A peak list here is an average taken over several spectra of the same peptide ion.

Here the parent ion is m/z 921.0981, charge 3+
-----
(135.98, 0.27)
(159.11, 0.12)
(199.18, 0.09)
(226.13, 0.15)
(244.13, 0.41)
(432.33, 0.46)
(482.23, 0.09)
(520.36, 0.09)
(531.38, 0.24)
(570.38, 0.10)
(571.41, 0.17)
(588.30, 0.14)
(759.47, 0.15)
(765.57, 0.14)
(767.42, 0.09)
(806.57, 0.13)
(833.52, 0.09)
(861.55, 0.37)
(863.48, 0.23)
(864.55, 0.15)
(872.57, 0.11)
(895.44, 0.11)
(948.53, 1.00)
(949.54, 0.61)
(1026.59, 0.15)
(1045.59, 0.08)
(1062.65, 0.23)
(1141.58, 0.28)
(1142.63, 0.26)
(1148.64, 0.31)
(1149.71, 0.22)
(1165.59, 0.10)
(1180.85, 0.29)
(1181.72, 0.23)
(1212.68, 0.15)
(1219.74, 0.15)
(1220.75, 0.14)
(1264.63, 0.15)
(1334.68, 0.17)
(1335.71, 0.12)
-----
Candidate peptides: {"ASQDPATIHEDVYDASLSTNDVAVDK": "99%"}
Calculated mass: 2760.2726 Da
Order not fixed by the main ion series: A1-S2, Q3-D4, P5-A6, T7-V12, S16-L17, T19-D21, A23-K26
Assignments:
ion	m/z
b2+	159.11
y2-H2O+	244.13
y4+	432.33
b5-NH3+	482.23
y5+	531.38
b6+	570.38
b8-NH3+	767.42
y8+	861.55
y9+	948.53
y9+ iso1	949.54
y11+	1148.64
y11+ iso1	1149.71
b11+ or b22++	1165.59
y22++	1180.85
y12+	1219.74
y12+ iso1	1220.75
b12+	1264.63
y13+	1334.68
y13+ iso1	1335.71

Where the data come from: The material is from Zea mays. Precursor fragmentation: HCD. Fragment tolerance: 0.5 m/z.